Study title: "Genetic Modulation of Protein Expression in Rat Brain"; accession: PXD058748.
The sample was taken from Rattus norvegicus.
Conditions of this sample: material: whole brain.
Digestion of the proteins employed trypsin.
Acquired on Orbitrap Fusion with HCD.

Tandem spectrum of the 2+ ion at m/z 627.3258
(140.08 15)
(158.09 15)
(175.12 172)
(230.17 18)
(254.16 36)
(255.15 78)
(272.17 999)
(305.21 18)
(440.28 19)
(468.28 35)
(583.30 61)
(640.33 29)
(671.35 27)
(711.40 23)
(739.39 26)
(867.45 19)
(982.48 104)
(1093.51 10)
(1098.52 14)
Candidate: (+304.21)-YDGVQDPR
Reliability: 0.99
PTMs: a TMTpro tag on the N-terminus
Error: -0.2 ppm
Residues the ladder does not order: none
Fragment ions:
* 175.12 = y1
* 272.17 = y2
* 671.35 = y6
* 468.28 = b1
* 583.30 = b2
* 640.33 = b3
* 739.39 = b4
* 867.45 = b5
* 982.48 = b6
* 158.09 = y1-NH3
* 254.16 = y2-H2O
* 255.15 = y2-NH3
* 440.28 = a1
* 711.40 = a4
* 305.21 = whole tag